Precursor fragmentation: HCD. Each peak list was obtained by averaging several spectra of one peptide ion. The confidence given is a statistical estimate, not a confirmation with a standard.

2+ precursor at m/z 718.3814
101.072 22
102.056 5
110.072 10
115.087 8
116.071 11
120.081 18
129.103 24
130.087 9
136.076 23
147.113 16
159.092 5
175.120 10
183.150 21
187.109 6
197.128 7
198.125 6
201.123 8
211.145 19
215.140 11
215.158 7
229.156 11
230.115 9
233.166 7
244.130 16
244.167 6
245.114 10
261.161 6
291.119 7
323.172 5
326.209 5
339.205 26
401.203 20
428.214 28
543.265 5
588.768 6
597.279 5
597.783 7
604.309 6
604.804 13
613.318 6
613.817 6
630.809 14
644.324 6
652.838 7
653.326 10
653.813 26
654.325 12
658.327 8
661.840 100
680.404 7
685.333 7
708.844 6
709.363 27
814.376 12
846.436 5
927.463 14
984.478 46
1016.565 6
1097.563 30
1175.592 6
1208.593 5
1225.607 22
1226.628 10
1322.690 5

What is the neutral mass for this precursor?
1434.748 Da, from (m/z − 1.00728) × 2.

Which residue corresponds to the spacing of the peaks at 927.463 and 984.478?
That is a gap of 57.015, so it matches glycine (G) (residue mass 57.021).

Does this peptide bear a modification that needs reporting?
Yes. On the peptide: a sodium ion in place of a proton on E7.

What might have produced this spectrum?
LPQLGIEFSGPGAK with a sodium ion in place of a proton (+21.982 Da); the site is not settled (99%)

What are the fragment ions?
101.072 (immonium Q) | 120.081 (immonium F) | 129.103 (y1-H2O) | 130.087 (y1-NH3) | 147.113 (y1) | 183.150 (a2) | 201.123 (y2-NH3) | 211.145 (b2) | 323.172 (y7-H2O^2+) | 339.205 (b3) | 604.309 (y12-H2O^2+) | 604.804 (y12-NH3^2+) | 613.318 (y12^2+) | 613.817 (y12^2+ M+1) | 652.838 (y13-H2O^2+) | 653.326 (y13-NH3^2+) | 661.840 (y13^2+) | 709.363 (precursor-H2O^2+) | 814.376 (y8) | 927.463 (y9) | 984.478 (y10) | 1097.563 (y11) | 1208.593 (y12-NH3) | 1225.607 (y12) | 1226.628 (y12 M+1) | 1322.690 (y13)

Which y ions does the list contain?
y1, y8, y9, y10, y11, y12 and y13.

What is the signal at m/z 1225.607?
What appears at m/z 1225.607 is y12, namely the last 12 residues (QLGIEFSGPGAK), charge 1+.